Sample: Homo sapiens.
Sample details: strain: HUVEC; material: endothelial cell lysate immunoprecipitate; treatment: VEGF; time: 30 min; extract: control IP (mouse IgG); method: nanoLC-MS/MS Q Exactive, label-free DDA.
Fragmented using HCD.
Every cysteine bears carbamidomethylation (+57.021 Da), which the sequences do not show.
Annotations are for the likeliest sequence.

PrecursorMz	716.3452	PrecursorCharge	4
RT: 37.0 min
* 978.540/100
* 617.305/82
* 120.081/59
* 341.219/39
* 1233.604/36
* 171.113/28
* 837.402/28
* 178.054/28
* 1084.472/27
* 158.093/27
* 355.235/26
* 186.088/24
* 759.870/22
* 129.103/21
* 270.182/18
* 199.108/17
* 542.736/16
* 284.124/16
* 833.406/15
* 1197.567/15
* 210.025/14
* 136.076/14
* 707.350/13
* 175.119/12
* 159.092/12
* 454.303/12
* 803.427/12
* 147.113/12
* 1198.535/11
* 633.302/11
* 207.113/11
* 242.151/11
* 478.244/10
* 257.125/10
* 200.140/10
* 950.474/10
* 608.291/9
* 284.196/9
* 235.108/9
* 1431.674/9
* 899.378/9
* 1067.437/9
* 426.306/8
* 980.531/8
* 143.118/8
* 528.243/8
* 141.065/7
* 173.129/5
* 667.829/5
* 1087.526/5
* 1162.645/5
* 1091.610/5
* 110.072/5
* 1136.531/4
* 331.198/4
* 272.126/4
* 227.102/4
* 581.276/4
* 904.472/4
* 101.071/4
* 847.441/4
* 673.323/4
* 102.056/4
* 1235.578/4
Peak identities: 617.305 is y11++, 120.081 is immonium F, 1233.604 is y11, 171.113 is internal-GI, 837.402 is y7, 1084.472 is b11, 158.093 is a2, 186.088 is b2, 759.870 is y14++, 199.108 is internal-PT, 542.736 is b11++, 284.124 is internal-PGE, 833.406 is y15++, 707.350 is y13-H2O++, 175.119 is y1, 207.113 is internal-FS-CO, 257.125 is b3, 950.474 is y8, 235.108 is internal-FS, 1431.674 is parent++, 1067.437 is b11-NH3, 143.118 is internal-GI-CO, 667.829 is y12++, 110.072 is immonium H, 102.056 is immonium E
Sequence: NAASTHTTNEGIFSPTPGELGFSSFHR
ID confidence: confident
Could also be: none found
Molecular formula: C125H184N36O42; Calculated mass: 2861.3369 Da; Explained intensity: 50%; Bonds covered: 10 of 26; Species: Homo sapiens; Neutral mass: 2861.352 Da; Stretches of unproven order: N1-A2, S4-G11, S14-P15, P17-E19, G21-H26